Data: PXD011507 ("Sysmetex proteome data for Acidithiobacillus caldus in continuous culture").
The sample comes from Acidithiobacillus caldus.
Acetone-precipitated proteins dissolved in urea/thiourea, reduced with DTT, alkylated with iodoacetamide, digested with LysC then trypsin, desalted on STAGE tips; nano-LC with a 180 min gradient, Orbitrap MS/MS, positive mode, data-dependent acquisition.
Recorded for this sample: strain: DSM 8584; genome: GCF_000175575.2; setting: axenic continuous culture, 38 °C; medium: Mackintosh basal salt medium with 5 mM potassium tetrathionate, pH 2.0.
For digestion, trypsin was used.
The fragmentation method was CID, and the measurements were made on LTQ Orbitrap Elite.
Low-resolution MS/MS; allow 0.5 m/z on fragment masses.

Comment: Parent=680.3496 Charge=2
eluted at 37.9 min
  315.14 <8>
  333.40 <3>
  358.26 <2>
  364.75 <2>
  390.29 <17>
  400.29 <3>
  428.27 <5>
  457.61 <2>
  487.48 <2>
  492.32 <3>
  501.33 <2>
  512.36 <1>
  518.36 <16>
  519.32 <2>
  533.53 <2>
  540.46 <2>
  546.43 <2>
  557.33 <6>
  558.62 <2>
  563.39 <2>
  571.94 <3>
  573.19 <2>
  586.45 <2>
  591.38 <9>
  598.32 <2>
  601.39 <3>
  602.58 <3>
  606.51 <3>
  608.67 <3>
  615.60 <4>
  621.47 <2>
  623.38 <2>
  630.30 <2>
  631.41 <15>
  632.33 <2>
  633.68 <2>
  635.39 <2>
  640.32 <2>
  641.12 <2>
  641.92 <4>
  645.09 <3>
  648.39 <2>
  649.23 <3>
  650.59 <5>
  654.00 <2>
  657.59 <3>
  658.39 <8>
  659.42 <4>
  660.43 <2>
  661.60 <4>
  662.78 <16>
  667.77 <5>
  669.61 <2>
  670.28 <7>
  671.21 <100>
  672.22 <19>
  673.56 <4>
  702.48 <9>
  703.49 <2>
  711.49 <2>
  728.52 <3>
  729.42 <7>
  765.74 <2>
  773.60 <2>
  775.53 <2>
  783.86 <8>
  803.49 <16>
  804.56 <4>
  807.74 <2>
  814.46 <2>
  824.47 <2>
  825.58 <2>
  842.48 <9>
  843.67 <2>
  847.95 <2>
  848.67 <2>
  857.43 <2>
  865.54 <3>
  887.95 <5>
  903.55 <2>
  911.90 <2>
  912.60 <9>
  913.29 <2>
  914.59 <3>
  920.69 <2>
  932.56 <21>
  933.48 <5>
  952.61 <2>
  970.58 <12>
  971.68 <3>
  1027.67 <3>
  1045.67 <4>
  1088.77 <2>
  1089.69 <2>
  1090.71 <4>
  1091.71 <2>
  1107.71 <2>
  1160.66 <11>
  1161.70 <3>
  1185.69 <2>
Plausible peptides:
1. AQDIETALQGGTR, 99%
Elemental formula: C55H94N18O22
Precursor mass error: +4.1 ppm
Share of listed intensity explained: 59%
Organism: Acidithiobacillus caldus
Order not shown by the fragments: A1-Q2, G11-T12
Marked peaks: b3 (315.14), y3 (333.40), y4 (390.29), a4 (400.29), b4 (428.27), y5 (518.36), y5+i (519.32), b5 (557.33), y6 (631.41), y6+i (632.33), b6 (658.39), b6+i (659.42), precursor-H2O²⁺ (671.21), y7 (702.48), y7+i (703.49), b7 (729.42), y8 (803.49), y8+i (804.56), a8 (814.46), b8-H2O (824.47), b8-H2O+i (825.58), b8 (842.48), b8+i (843.67), y9-H2O (914.59), y9 (932.56), y9+i (933.48), b9 (970.58), b9+i (971.68), y10 (1045.67), y11 (1160.66), y11+i (1161.70), b12 (1185.69)